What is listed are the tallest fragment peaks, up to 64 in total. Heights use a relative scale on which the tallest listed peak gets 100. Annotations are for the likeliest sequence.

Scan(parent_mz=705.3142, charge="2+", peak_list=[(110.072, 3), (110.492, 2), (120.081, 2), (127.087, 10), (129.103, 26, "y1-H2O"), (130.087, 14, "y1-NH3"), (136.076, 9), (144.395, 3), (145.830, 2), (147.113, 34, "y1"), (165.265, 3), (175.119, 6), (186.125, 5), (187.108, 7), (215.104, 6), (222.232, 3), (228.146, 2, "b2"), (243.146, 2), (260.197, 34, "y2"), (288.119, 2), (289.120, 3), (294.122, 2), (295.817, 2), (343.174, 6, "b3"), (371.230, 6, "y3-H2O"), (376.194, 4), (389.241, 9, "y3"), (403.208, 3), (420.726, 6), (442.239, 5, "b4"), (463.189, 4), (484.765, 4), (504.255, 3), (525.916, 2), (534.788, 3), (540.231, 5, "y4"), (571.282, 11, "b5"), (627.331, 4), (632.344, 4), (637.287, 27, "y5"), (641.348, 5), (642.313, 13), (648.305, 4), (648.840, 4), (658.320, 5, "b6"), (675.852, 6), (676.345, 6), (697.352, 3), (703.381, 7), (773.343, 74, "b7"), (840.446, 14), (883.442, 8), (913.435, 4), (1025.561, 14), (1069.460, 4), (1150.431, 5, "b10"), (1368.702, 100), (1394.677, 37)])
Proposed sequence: ARDVESDPC(+47.98)EIK, fairly high, 90%
Modified residues: trioxidation on C9 | Chemical formula: C55H92N16O25S | Monoisotopic mass: 1408.6140 Da | Mass error: -0.1 ppm | Explained intensity: 44% | Bonds covered: 10 of 11 | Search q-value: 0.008 | Observed mass: 1408.614 Da | Residues the ladder does not order: A1-R2

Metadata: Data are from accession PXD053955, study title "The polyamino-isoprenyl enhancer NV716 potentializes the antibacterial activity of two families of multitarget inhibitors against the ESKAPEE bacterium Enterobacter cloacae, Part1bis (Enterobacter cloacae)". The sample originates from Enterobacter cloacae. Experimental condition: strain: ATCC 23355; material: cell lysate; extract: streptavidin enrichment of click-labelled proteins. Digestion was done with trypsin. Spectra from Q Exactive Plus. The peak lists were processed by MaxQuant, which moves fragments of known charge to their 1+ m/z.